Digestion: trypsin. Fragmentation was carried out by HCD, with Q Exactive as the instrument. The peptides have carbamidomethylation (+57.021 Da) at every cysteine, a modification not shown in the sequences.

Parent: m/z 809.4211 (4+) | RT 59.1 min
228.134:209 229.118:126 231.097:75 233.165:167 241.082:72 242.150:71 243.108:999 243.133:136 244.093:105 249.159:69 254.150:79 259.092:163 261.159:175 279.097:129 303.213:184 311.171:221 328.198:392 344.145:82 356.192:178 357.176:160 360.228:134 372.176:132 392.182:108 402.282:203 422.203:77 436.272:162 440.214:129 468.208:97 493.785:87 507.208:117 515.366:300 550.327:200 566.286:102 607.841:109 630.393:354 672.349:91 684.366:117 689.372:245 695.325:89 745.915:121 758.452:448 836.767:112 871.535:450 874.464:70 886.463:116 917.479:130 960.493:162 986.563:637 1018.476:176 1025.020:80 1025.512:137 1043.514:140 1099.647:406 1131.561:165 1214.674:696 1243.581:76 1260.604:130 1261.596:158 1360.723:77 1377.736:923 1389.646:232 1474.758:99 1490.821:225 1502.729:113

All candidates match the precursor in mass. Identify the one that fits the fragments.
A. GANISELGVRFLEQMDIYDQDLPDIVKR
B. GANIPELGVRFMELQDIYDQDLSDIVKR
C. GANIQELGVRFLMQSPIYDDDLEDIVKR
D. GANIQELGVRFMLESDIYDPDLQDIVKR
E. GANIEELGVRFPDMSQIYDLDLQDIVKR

E = GANIEELGVRFPDMSQIYDLDLQDIVKR. In terms of matched b and y ions, the counts are 7 for A, 7 for B, 8 for C, 13 for D and 24 for E.

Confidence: 0.99
Annotation: [(243.108, "b3"), (1377.736, "y11"), (1214.674, "y10"), (986.563, "y8"), (871.535, "y7"), (758.452, "y6"), (1099.647, "y9"), (328.198, "a4"), (630.393, "y5"), (515.366, "y4"), (689.372, "y11^2+"), (1490.821, "y12"), (228.134, "int. NI"), (402.282, "y3"), (550.327, "y9^2+"), (303.213, "y2"), (356.192, "b4"), (259.092, "int. EE"), (436.272, "y7^2+"), (960.493, "y24^3+"), (357.176, "int. NIE"), (1025.512, "y17^2+ M+1"), (243.133, "int. IE"), (372.176, "int. IEE"), (917.479, "y23^3+"), (279.097, "int. YD"), (229.118, "int. DL"), (745.915, "y12^2+"), (507.208, "int. YDLD"), (836.767, "y21^3+"), (607.841, "y10^2+"), (392.182, "int. IYD"), (244.093, "int. QD"), (468.208, "b5-NH3"), (493.785, "y8^2+"), (344.145, "int. DLD"), (1025.020, "y17^2+"), (1360.723, "y11-NH3"), (231.097, "int. EE-CO"), (241.082, "int. EE-H2O"), (242.150, "int. QI"), (874.464, "y22^3+")]